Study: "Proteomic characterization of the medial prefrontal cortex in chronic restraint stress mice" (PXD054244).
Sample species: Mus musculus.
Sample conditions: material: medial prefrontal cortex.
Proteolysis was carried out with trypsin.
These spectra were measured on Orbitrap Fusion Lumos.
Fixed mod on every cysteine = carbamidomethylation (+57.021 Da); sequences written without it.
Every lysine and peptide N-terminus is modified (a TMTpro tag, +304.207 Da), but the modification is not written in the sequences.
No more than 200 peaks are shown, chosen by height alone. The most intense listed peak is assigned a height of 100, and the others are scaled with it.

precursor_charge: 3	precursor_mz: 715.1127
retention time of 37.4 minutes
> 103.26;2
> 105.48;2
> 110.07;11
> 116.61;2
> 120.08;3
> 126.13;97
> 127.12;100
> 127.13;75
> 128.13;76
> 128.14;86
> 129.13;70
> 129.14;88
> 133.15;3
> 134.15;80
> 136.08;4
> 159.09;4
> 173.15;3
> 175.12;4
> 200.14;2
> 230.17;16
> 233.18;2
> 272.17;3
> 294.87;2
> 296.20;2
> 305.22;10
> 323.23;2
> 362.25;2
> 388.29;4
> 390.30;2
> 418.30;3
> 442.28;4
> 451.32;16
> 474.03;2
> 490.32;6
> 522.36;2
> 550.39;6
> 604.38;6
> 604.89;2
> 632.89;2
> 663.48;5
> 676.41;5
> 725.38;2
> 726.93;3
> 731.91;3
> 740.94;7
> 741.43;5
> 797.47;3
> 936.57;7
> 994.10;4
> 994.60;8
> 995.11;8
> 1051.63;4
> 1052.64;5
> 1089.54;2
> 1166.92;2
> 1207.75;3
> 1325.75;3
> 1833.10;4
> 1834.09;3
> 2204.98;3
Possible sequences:
#1 LKEIDGSEIVK (confident)
Modified residues: only the fixed ones
Elemental formula: C78[13C]21H170N16[15N]6O28
Calculated monoisotopic mass: 2142.3082 Da
Error: +3.8 ppm
Share of listed intensity explained: 85%
Bonds covered: 8 of 10
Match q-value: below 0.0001
From protein: Dedicator of cytokinesis protein 4 (Dock4, P59764)
Position in protein: 604-614
Assigned peaks:
ion	m/z
y1 +K	451.32
y2 +V	550.39
y3 +I	663.48
y6 +GSE	936.57
b1 +L	418.30
b3(2+) +KE	490.32
b5 +ID	1207.75
b5(2+)	604.38
b6(2+) +G	632.89
b7(2+) +S	676.41
b8(2+) +E	740.94
b9(2+) +I	797.47
a1	390.30
tag ion	305.22
tag reporter	126.13
tag reporter	127.12
tag reporter	127.13
tag reporter	128.13
tag reporter	128.14
tag reporter	129.13
tag reporter	129.14
tag reporter	133.15
tag reporter	134.15
b5(2+) isotope	604.89